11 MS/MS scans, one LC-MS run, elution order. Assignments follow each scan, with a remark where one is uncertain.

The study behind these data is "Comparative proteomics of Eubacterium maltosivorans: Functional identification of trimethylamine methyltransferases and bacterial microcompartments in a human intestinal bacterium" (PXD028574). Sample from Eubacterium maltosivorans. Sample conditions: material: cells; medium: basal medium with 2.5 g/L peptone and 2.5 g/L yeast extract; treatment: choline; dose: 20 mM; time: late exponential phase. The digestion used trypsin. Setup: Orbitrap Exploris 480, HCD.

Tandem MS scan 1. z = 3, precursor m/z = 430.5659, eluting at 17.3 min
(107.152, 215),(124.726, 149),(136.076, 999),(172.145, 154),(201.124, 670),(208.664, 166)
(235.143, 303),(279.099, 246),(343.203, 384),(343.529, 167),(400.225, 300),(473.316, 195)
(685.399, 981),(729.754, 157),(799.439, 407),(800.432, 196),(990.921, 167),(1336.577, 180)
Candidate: VYDINPDAVKR [fairly confident, 90%]
Precursor neutral mass: 1288.676 Da
Annotation:
(107.152, 215) ?,(124.726, 149) ?,(136.076, 999) imm(Y),(172.145, 154) ?,(201.124, 670) ?,(208.664, 166) ?
(235.143, 303) a2,(279.099, 246) int YD,(343.203, 384) y6^2,(343.529, 167) ?,(400.225, 300) y7^2,(473.316, 195) y4
(685.399, 981) y6,(729.754, 157) ?,(799.439, 407) y7,(800.432, 196) ?,(990.921, 167) ?,(1336.577, 180) ?

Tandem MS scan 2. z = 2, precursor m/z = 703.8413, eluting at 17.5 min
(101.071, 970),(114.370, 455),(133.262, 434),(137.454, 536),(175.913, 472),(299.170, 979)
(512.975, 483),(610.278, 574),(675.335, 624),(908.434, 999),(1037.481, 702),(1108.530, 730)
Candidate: GLQAEGMMDKAAGK [fairly confident, 90%]
Precursor neutral mass: 1405.668 Da
Annotation:
(101.071, 970) imm(Q),(114.370, 455) ?,(133.262, 434) ?,(137.454, 536) ?,(175.913, 472) ?,(299.170, 979) b3
(512.975, 483) ?,(610.278, 574) y12-NH3^2,(675.335, 624) y13^2,(908.434, 999) y9,(1037.481, 702) y10,(1108.530, 730) y11

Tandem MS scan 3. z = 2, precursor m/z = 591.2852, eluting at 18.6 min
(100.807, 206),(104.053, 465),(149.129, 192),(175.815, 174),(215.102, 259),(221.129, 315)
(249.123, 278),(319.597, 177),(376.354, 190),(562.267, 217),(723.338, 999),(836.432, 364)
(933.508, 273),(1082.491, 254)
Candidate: VDMITMQSTR [fairly confident, 90%]
Precursor neutral mass: 1180.556 Da
Annotation:
(100.807, 206) ?,(104.053, 465) imm(M),(149.129, 192) ?,(175.815, 174) ?,(215.102, 259) b2,(221.129, 315) ?
(249.123, 278) ?,(319.597, 177) ?,(376.354, 190) ?,(562.267, 217) ?,(723.338, 999) y6,(836.432, 364) y7
(933.508, 273) ?,(1082.491, 254) y9

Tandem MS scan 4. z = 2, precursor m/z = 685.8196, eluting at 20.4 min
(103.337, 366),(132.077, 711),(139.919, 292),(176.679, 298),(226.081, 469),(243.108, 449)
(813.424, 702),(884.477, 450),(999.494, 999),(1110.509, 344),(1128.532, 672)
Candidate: NQEDAFYQTVR [fairly confident, 90%]
Precursor neutral mass: 1369.625 Da
Annotation:
(103.337, 366) ?,(132.077, 711) ?,(139.919, 292) ?,(176.679, 298) ?,(226.081, 469) b2-NH3,(243.108, 449) b2
(813.424, 702) y6,(884.477, 450) y7,(999.494, 999) y8,(1110.509, 344) y9-H2O,(1128.532, 672) y9

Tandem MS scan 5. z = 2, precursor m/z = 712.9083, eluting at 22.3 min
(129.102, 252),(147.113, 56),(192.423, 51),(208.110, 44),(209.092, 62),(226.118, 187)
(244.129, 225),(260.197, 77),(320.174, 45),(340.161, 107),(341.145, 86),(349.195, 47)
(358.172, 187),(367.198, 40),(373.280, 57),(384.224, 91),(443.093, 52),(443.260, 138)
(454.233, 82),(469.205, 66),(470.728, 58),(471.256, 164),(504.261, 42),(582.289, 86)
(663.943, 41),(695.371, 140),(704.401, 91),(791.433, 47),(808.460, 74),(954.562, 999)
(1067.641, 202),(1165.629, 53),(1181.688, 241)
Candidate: DKNLPENQLLIK [confident, 99%]
Precursor neutral mass: 1423.802 Da
Annotation:
(129.102, 252) y1-H2O,(147.113, 56) y1,(192.423, 51) ?,(208.110, 44) ?,(209.092, 62) ?,(226.118, 187) b2-H2O
(244.129, 225) b2,(260.197, 77) y2,(320.174, 45) ?,(340.161, 107) b3-H2O,(341.145, 86) b3-NH3,(349.195, 47) ?
(358.172, 187) b3,(367.198, 40) ?,(373.280, 57) y3,(384.224, 91) ?,(443.093, 52) ?,(443.260, 138) a4
(454.233, 82) b4-NH3,(469.205, 66) int PENQ,(470.728, 58) ?,(471.256, 164) b4,(504.261, 42) ?,(582.289, 86) int PENQL
(663.943, 41) ?,(695.371, 140) int PENQLL,(704.401, 91) prec-NH3^2,(791.433, 47) ?,(808.460, 74) ?,(954.562, 999) y8
(1067.641, 202) y9,(1165.629, 53) b10,(1181.688, 241) y10

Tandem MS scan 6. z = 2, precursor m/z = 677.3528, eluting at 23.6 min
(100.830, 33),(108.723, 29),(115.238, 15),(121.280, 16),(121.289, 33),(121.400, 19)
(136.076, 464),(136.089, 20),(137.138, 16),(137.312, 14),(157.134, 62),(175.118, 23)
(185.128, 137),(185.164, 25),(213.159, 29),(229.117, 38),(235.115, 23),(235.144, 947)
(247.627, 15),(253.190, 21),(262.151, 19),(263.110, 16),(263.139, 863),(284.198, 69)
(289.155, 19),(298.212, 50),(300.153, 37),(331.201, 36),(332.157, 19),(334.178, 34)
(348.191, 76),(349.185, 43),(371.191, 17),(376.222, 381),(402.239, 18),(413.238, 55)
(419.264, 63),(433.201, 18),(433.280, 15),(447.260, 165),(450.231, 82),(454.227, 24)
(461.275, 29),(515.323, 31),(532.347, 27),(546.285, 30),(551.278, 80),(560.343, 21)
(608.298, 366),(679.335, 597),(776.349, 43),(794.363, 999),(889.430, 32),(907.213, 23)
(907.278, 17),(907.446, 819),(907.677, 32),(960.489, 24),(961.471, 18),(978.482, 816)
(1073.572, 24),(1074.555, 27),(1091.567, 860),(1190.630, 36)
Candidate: YVLALDAGTTSSR [confident, 99%]
Precursor neutral mass: 1352.691 Da
Annotation:
(100.830, 33) ?,(108.723, 29) ?,(115.238, 15) ?,(121.280, 16) ?,(121.289, 33) ?,(121.400, 19) ?
(136.076, 464) imm(Y),(136.089, 20) ?,(137.138, 16) ?,(137.312, 14) ?,(157.134, 62) int LA-CO,(175.118, 23) y1
(185.128, 137) int LA,(185.164, 25) int VL-CO,(213.159, 29) int VL,(229.117, 38) int LD,(235.115, 23) ?,(235.144, 947) a2
(247.627, 15) ?,(253.190, 21) ?,(262.151, 19) y2,(263.110, 16) ?,(263.139, 863) b2,(284.198, 69) int VLA
(289.155, 19) ?,(298.212, 50) int LAL,(300.153, 37) int ALD,(331.201, 36) ?,(332.157, 19) y3-NH3,(334.178, 34) ?
(348.191, 76) ?,(349.185, 43) y3,(371.191, 17) int ALDA,(376.222, 381) b3,(402.239, 18) ?,(413.238, 55) int LALD
(419.264, 63) a4,(433.201, 18) y4-NH3,(433.280, 15) ?,(447.260, 165) b4,(450.231, 82) y4,(454.227, 24) y9^2
(461.275, 29) ?,(515.323, 31) ?,(532.347, 27) a5,(546.285, 30) y11^2,(551.278, 80) y5,(560.343, 21) b5
(608.298, 366) y6,(679.335, 597) y7,(776.349, 43) y8-H2O,(794.363, 999) y8,(889.430, 32) y9-H2O,(907.213, 23) ?
(907.278, 17) ?,(907.446, 819) y9,(907.677, 32) ?,(960.489, 24) ?,(961.471, 18) ?,(978.482, 816) y10
(1073.572, 24) ?,(1074.555, 27) ?,(1091.567, 860) y11,(1190.630, 36) y12

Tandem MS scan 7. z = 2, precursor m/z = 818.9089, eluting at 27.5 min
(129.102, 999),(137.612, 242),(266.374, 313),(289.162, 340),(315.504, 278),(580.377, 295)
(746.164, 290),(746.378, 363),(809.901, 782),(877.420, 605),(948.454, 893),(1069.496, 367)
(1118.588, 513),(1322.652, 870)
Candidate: EGKGFGIAMQTLDGGR [fairly confident, 90%]
Precursor neutral mass: 1635.803 Da
Annotation:
(129.102, 999) ?,(137.612, 242) ?,(266.374, 313) ?,(289.162, 340) y3,(315.504, 278) ?,(580.377, 295) ?
(746.164, 290) ?,(746.378, 363) y7,(809.901, 782) prec-H2O^2,(877.420, 605) y8,(948.454, 893) y9,(1069.496, 367) ?
(1118.588, 513) ?,(1322.652, 870) y13

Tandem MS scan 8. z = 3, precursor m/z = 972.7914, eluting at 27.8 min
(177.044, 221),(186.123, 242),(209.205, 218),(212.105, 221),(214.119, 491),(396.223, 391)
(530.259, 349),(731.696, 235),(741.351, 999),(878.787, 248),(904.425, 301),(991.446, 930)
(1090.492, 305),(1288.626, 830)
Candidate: NVTVVAEQEQPDGNFPTVSYPNPEER [tentative, 60%]
Precursor neutral mass: 2915.352 Da
Annotation:
(177.044, 221) ?,(186.123, 242) a2,(209.205, 218) ?,(212.105, 221) int PN,(214.119, 491) b2,(396.223, 391) b4-H2O
(530.259, 349) y4,(731.696, 235) ?,(741.351, 999) y6,(878.787, 248) ?,(904.425, 301) y7,(991.446, 930) y8
(1090.492, 305) ?,(1288.626, 830) y11

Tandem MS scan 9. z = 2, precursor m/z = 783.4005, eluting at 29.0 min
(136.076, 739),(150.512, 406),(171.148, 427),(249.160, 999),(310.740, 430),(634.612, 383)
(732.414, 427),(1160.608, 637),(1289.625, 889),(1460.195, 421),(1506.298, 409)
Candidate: YLEGEEITIEEIK [fairly confident, 90%]
Precursor neutral mass: 1564.786 Da
Annotation:
(136.076, 739) imm(Y),(150.512, 406) ?,(171.148, 427) ?,(249.160, 999) a2,(310.740, 430) ?,(634.612, 383) ?
(732.414, 427) y6,(1160.608, 637) y10,(1289.625, 889) y11,(1460.195, 421) ?,(1506.298, 409) ?

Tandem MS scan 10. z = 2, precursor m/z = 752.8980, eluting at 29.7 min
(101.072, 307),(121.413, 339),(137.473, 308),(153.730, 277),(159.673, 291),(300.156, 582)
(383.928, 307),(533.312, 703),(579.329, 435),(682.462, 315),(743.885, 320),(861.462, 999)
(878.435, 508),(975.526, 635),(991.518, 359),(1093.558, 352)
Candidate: IGELTLDETPAAFK [fairly confident, 90%]
Precursor neutral mass: 1503.781 Da
Annotation:
(101.072, 307) ?,(121.413, 339) ?,(137.473, 308) ?,(153.730, 277) ?,(159.673, 291) ?,(300.156, 582) b3
(383.928, 307) ?,(533.312, 703) y5,(579.329, 435) ?,(682.462, 315) ?,(743.885, 320) prec-H2O^2,(861.462, 999) ?
(878.435, 508) y8,(975.526, 635) ?,(991.518, 359) y9,(1093.558, 352) ?

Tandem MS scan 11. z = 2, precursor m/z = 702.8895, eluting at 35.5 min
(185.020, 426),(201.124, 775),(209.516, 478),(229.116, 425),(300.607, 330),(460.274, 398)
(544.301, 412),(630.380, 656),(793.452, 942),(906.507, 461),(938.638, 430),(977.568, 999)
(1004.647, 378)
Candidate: EVAQALYGILAEK [fairly confident, 90%]
Precursor neutral mass: 1403.764 Da
Annotation:
(185.020, 426) ?,(201.124, 775) a2,(209.516, 478) ?,(229.116, 425) b2,(300.607, 330) ?,(460.274, 398) y4
(544.301, 412) y10-H2O^2,(630.380, 656) y6,(793.452, 942) y7,(906.507, 461) ?,(938.638, 430) ?,(977.568, 999) y9
(1004.647, 378) ?